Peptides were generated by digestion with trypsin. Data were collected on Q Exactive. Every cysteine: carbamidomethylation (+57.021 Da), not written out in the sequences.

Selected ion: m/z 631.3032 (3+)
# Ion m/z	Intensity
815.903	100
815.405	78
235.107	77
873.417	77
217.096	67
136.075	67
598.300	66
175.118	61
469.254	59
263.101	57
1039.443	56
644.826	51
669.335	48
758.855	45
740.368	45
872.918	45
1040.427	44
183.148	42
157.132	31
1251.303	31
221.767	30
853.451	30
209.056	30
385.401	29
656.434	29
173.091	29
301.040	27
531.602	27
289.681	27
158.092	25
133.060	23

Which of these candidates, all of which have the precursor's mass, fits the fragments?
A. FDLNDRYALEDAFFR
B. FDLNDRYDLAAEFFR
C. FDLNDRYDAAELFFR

B fits best.

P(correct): 99%
Fragment annotation:
- y1, 175.118
- y3, 469.254
- y4, 598.300
- y5, 669.335
- y6, 740.368
- y7, 853.451
- y12²⁺, 758.855
- y13²⁺, 815.405
- y14²⁺, 872.918
- b2, 263.101
- b8, 1039.443
- y1-NH3, 158.092
- a2, 235.107
- Imm-Y, 136.075
- y13²⁺ isotope, 815.903
- y14²⁺ isotope, 873.417